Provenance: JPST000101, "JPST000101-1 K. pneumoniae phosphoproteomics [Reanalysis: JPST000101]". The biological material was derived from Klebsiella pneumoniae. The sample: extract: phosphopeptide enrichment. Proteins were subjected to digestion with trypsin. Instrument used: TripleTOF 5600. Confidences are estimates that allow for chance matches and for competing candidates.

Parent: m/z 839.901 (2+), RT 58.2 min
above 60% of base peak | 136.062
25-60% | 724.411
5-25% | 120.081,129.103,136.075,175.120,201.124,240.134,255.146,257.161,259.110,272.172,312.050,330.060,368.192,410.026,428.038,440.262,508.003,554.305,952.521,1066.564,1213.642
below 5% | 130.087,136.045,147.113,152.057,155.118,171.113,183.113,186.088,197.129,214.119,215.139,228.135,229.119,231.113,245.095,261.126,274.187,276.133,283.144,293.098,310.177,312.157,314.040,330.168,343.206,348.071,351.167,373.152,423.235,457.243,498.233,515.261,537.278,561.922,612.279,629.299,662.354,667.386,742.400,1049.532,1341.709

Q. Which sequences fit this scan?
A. S[Phospho]LGQFNLDGINPAPR 0.99

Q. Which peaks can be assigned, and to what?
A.
* 120.08 = immonium F
* 175.12 = y(1)
* 183.11 = b(2)-H3PO4
* 240.13 = b(3)-H3PO4
* 255.15 = y(2)-NH3
* 272.17 = y(2)
* 343.21 = y(3)
* 368.19 = b(4)-H3PO4
* 423.24 = y(4)-NH3
* 440.26 = y(4)
* 515.26 = b(5)-H3PO4
* 537.28 = y(5)-NH3
* 554.31 = y(5)
* 629.30 = b(6)-H3PO4
* 667.39 = y(6)
* 724.41 = y(7)
* 952.52 = y(9)
* 1049.53 = y(10)-NH3
* 1066.56 = y(10)
* 1213.64 = y(11)

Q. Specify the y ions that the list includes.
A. y1, y2, y3, y4, y5, y6, y7, y9, y10 and y11.